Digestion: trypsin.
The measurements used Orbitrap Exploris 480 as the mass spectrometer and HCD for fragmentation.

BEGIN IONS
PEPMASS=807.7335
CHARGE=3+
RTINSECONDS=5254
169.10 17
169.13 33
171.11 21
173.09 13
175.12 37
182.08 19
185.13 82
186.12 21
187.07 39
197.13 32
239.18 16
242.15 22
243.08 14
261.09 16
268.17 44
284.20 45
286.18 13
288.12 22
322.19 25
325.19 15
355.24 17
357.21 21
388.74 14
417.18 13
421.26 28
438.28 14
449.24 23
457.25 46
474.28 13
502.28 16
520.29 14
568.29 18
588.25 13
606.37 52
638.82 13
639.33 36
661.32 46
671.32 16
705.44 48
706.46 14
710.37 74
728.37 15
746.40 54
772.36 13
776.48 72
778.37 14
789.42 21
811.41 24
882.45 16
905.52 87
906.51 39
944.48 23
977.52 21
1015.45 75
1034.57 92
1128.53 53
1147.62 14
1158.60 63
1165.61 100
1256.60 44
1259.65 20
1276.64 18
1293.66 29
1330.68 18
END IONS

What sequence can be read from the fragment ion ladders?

The precursor at m/z 807.7335, charge 3+, has a neutral mass of 2420.179 Da.

Series: y; read from: C-terminus; start: water plus a proton (19.018):
y1 175.12: +156.10 = R
y2 322.19: +147.07 = F
y3 421.26: +99.07 = V
y4 606.37: +185.11 = K(+57.02)
y5 705.44: +99.07 = V
y6 776.48: +71.04 = A
y7 905.52: +129.04 = E
y8 1034.57: +129.05 = E
y9 1165.61: +131.04 = M
y10 1293.66: +128.05 = Q
Going from the last y ion to the whole peptide (MH+): 1127.53 = a stretch that the mass alone does not identify

b series from the N-terminal end, starting value H+ (1.007):
b? 187.07: +186.06 = a gap consistent with W, or A + D, or E + G
b? 288.12: +101.05 = T
b? 671.32: +383.20 = a stretch that the mass alone does not identify
b? 772.36: +101.04 = T
b? 1015.45: +243.09 = a gap consistent with D + Q, or E + N, or G + W
b? 1128.53: +113.08 = L/I
b? 1256.60: +128.07 = Q

These singly charged ions give only part of the sequence: [gap 186.06]T[gap 383.20]T[gap 243.09]LQMEEAVK(cam)VFR. I and L are not distinguished.

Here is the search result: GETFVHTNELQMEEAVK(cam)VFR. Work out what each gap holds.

GE accounts for the 186.06 gap (calc. 186.064).
FVH accounts for the 383.20 gap (calc. 383.196).
NE accounts for the 243.09 gap (calc. 243.086).
Peptide mass: 2420.179 Da (calculated).

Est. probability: 90%
Peak annotations:
171.11 internal AV
175.12 y1
187.07 b2
242.15 internal LQ
261.09 internal ME
288.12 b3
322.19 y2
388.74 y6²⁺
417.18 b4-H2O
421.26 y3
606.37 y4
638.82 y10-NH3²⁺
671.32 b6
705.44 y5
772.36 b7
776.48 y6
905.52 y7
944.48 y15²⁺
1015.45 b9
1034.57 y8
1128.53 b10
1165.61 y9
1256.60 b11
1276.64 y10-NH3
1293.66 y10